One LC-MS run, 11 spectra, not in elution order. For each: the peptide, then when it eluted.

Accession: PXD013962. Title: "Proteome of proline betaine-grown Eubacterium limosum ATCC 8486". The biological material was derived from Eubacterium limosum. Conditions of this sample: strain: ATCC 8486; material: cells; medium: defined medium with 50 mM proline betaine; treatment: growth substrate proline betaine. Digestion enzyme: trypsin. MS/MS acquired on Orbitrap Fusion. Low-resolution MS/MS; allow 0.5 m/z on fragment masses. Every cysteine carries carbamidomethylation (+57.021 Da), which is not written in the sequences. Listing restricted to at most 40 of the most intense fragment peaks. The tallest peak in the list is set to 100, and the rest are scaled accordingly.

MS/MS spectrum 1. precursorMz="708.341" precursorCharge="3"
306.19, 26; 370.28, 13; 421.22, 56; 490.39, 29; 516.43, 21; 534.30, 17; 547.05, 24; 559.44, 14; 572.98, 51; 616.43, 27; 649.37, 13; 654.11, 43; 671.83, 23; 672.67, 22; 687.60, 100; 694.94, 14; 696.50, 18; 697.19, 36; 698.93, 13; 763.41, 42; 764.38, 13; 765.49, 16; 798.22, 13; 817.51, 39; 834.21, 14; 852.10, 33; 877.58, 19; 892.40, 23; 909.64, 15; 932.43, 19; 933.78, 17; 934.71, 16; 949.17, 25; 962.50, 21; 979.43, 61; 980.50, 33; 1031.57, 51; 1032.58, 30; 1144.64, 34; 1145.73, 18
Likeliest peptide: AGQLSNFVDVLSENDIDMR
Match confidence: 0.99
Marked peaks: 979.43 is y8; 421.22 is y3; 1031.57 is b10; 572.98 is b11 2+; 654.11 is y11 2+; 763.41 is y6; 817.51 is b8; 1144.64 is b11; 852.10 is b16 2+; 980.50 is y8 13C; 1032.58 is b10 13C; 490.39 is y8 2+; 616.43 is b12 2+; 306.19 is y2; 547.05 is y9 2+; 892.40 is y7; 671.83 is b13-H2O 2+; 516.43 is b10 2+; 962.50 is y8-NH3; 932.43 is b9; 877.58 is y15 2+; 1145.73 is b11 13C; 534.30 is y4; 909.64 is b17 2+; 834.21 is y14 2+; 764.38 is y6 13C; 649.37 is y5; 370.28 is b4
Retention time: 36.5 min

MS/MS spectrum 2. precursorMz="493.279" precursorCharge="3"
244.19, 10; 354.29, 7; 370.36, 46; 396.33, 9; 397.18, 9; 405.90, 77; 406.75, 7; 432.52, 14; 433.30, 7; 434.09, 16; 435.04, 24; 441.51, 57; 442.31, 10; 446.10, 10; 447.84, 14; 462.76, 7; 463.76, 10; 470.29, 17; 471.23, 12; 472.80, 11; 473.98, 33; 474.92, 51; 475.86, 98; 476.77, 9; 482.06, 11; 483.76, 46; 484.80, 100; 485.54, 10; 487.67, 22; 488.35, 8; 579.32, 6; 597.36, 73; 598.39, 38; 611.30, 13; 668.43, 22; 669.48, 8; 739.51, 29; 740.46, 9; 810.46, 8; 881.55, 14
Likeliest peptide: RPAASQQAAPQKPK
Match confidence: 0.99
Marked peaks: 405.90 is b8 2+; 597.36 is y5; 441.51 is b9 2+ or y13 3+; 370.36 is y7 2+ or b7 2+; 598.39 is y5 13C; 739.51 is y7 or b7; 668.43 is y6; 487.67 is p-H2O 3+; 432.52 is b9-H2O 2+; 881.55 is b9; 611.30 is b6; 244.19 is y2; 396.33 is b4; 669.48 is y6 13C; 810.46 is b8; 354.29 is y3-H2O; 579.32 is y5-H2O
Retention time: 13.8 min

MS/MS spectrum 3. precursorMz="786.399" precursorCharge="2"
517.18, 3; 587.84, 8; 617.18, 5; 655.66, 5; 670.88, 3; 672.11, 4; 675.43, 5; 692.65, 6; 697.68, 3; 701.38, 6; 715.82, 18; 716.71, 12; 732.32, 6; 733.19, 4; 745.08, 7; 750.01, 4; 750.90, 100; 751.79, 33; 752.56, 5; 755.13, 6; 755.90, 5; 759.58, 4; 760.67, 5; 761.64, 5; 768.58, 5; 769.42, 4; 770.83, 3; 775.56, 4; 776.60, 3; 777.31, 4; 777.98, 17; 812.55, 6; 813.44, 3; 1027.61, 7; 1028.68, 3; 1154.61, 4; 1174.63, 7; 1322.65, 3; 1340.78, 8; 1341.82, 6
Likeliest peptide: VAGGLFNTHSAVADGR
Match confidence: 0.99
Marked peaks: 587.84 is y11 2+; 1340.78 is b14; 1174.63 is y11; 812.55 is y8; 1341.82 is b14 13C; 675.43 is y7; 1154.61 is b12; 813.44 is y8 13C
Retention time: 23.6 min

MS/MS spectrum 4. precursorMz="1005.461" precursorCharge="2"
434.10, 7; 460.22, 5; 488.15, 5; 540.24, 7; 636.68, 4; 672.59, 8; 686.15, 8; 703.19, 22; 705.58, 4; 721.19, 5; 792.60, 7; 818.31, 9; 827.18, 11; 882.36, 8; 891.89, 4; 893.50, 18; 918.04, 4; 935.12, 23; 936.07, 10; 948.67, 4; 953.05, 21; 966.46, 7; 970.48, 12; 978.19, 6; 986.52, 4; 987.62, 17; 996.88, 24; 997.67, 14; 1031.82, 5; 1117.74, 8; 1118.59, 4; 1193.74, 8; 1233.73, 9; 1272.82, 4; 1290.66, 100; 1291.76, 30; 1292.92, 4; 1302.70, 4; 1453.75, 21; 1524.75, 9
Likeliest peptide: NNEQAYPYHTSWGVSTR
Match confidence: 0.99
Marked peaks: 1290.66 is y11; 1291.76 is y11 13C; 703.19 is b6-NH3; 1453.75 is y12; 893.50 is y8; 827.18 is y14 2+; 1524.75 is y13; 1193.74 is y10; 792.60 is y7; 540.24 is b5-NH3; 948.67 is y16 2+; 705.58 is y6
Retention time: 24.3 min

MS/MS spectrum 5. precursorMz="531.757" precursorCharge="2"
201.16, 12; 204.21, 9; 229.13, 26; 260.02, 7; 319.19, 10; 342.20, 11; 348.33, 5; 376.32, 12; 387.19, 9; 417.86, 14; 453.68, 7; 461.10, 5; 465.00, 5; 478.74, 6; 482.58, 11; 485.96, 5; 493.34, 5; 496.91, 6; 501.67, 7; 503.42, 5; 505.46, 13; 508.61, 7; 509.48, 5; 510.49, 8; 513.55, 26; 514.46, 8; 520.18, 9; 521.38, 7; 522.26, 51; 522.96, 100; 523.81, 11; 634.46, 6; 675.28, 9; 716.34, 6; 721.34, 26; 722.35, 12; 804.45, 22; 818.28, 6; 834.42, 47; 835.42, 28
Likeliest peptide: VELSEESNR
Match confidence: 0.99
Marked peaks: 522.96 is p-H2O 2+; 834.42 is y7; 835.42 is y7 13C; 721.34 is y6; 229.13 is b2; 417.86 is y7 2+; 722.35 is y6 13C; 376.32 is y3; 201.16 is a2; 482.58 is y8 2+; 342.20 is b3
Retention time: 18.1 min

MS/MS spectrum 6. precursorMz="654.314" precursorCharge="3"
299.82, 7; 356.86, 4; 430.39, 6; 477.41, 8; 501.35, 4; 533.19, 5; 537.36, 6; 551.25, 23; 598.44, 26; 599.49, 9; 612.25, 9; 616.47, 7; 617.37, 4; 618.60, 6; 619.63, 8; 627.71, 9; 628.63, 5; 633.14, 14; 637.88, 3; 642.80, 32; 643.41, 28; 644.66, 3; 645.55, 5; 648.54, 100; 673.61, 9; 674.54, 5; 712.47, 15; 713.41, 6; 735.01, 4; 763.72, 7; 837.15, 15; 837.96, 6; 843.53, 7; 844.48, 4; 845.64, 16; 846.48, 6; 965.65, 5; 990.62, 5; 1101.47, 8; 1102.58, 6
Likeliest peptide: QCFGGLGHNFMNPALAAR
Match confidence: 0.99
Marked peaks: 648.54 is p-H2O 3+; 598.44 is y6; 712.47 is y7; 837.15 is y16 2+; 599.49 is y6 13C; 673.61 is b12-H2O 2+; 477.41 is b9-H2O 2+; 1101.47 is b10-NH3; 616.47 is b11-H2O 2+; 763.72 is y15 2+; 843.53 is y8; 299.82 is y6 2+; 1102.58 is b10-NH3 13C; 713.41 is y7 13C; 430.39 is y4; 533.19 is b5-NH3; 990.62 is y9; 735.01 is y14 2+; 501.35 is y5; 356.86 is y7 2+; 844.48 is y8 13C
Retention time: 28.8 min

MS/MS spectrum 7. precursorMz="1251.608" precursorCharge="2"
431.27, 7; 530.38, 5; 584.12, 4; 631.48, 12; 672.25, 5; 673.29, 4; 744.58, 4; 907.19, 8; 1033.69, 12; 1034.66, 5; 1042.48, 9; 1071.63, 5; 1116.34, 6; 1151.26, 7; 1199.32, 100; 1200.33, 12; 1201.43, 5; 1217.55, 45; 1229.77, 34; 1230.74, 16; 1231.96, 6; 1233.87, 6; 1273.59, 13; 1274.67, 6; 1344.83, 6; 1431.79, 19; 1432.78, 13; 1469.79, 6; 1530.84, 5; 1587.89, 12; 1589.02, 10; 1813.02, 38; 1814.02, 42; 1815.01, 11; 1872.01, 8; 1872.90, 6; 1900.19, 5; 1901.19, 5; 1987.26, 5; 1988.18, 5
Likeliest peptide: NSGGAESSPGAGVSDPVSAMITVGLGGK
Match confidence: 0.99
Marked peaks: 1814.02 is y20 13C; 1813.02 is y20; 1229.77 is y13; 1431.79 is y15; 1230.74 is y13 13C; 1432.78 is y15 13C; 1273.59 is b15; 631.48 is y7; 1587.89 is y17; 1033.69 is y11; 1589.02 is y17 13C; 907.19 is y20 2+; 1872.01 is b21; 1151.26 is y26 2+; 431.27 is y5; 1344.83 is y14; 1469.79 is b17; 1274.67 is b15 13C; 1872.90 is b21 13C; 1034.66 is y11 13C; 1071.63 is b13; 1900.19 is y21; 1901.19 is y21 13C; 530.38 is y6; 672.25 is b8-H2O; 1988.18 is y22 13C; 1987.26 is y22; 1530.84 is y16; 744.58 is y8
Retention time: 35.0 min

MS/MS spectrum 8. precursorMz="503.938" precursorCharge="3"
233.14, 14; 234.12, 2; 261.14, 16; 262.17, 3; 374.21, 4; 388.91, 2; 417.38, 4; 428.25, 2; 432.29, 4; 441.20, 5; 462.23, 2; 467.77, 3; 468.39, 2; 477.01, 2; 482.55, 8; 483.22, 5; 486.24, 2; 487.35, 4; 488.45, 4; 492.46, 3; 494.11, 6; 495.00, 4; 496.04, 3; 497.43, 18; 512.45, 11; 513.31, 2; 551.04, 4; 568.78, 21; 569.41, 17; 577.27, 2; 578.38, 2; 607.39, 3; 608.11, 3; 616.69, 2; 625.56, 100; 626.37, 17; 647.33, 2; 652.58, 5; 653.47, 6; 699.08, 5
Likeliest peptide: LFILCSPHNPVGR
Match confidence: 0.99
Marked peaks: 625.56 is y11 2+; 568.78 is y10 2+; 261.14 is b2; 233.14 is a2; 512.45 is y9 2+; 699.08 is y12 2+; 374.21 is b3; 432.29 is y8 2+; 487.35 is b4
Retention time: 31.4 min

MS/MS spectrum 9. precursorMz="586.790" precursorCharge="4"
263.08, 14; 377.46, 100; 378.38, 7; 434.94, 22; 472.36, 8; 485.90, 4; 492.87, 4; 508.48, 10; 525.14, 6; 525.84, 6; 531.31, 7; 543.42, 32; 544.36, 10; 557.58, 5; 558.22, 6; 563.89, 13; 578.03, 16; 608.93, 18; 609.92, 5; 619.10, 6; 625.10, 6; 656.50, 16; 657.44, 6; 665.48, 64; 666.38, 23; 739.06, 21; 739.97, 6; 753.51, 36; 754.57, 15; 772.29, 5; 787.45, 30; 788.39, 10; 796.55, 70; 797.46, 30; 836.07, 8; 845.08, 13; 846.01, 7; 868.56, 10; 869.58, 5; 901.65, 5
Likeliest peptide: GMEHGMEPTDMLFDPLALVIK
Match confidence: 0.99
Marked peaks: 377.46 is y7 2+; 796.55 is b14 2+; 665.48 is b12 2+; 753.51 is y7; 543.42 is y5; 434.94 is y8 2+; 608.93 is b11 2+; 656.50 is y6; 754.57 is y7 13C; 845.08 is b15 2+; 508.48 is y9 2+; 868.56 is y8; 544.36 is y5 13C; 836.07 is b15-H2O 2+; 472.36 is y4; 657.44 is y6 13C; 772.29 is b7; 869.58 is y8 13C; 901.65 is b16 2+; 485.90 is b9 2+
Retention time: 40.4 min

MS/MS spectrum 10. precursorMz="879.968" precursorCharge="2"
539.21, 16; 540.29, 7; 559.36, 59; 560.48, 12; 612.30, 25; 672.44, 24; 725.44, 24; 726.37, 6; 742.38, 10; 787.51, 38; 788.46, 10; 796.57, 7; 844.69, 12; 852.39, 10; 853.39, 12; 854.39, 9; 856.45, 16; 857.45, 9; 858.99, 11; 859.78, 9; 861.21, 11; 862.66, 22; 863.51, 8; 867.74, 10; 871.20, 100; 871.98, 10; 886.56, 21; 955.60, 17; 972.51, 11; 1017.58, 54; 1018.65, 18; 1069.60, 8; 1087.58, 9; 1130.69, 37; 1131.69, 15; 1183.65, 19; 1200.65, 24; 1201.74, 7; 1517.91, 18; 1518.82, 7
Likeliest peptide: QISNWLMVDIPAMLK
Match confidence: 0.99
Marked peaks: 871.20 is p-H2O 2+; 559.36 is y5; 1017.58 is y9; 787.51 is y7; 1130.69 is y10; 612.30 is b5-NH3; 1200.65 is b10; 672.44 is y6; 725.44 is b6-NH3; 886.56 is y8; 1183.65 is b10-NH3; 1018.65 is y9 13C; 1517.91 is y13; 955.60 is b8-NH3; 856.45 is b7-NH3; 1131.69 is y10 13C; 560.48 is y5 13C; 972.51 is b8; 788.46 is y7 13C; 742.38 is b6; 1087.58 is b9; 857.45 is b7-NH3 13C; 1069.60 is b9-H2O; 1518.82 is y13 13C; 1201.74 is b10 13C; 726.37 is b6-NH3 13C
Retention time: 40.2 min

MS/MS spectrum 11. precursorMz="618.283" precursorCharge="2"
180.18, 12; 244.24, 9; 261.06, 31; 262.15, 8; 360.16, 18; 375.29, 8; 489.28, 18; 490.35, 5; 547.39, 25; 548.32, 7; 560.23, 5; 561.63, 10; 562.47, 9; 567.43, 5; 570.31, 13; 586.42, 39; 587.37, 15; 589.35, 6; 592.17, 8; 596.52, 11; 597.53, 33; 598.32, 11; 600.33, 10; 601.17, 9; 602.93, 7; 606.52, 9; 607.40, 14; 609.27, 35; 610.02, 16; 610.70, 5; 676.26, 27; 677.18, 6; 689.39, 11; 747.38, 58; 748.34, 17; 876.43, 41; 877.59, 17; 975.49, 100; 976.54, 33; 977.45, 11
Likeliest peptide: IM[+15.9949]VEAEGDAER
Match confidence: 0.99
Marked peaks: 975.49 is y9; 747.38 is y7; 876.43 is y8; 609.27 is p-H2O 2+; 976.54 is y9 13C; 261.06 is b2; 676.26 is y6; 547.39 is y5; 360.16 is b3; 489.28 is b4; 877.59 is y8 13C; 748.34 is y7 13C; 689.39 is b6; 375.29 is y3; 548.32 is y5 13C; 677.18 is y6 13C; 560.23 is b5
Retention time: 19.8 min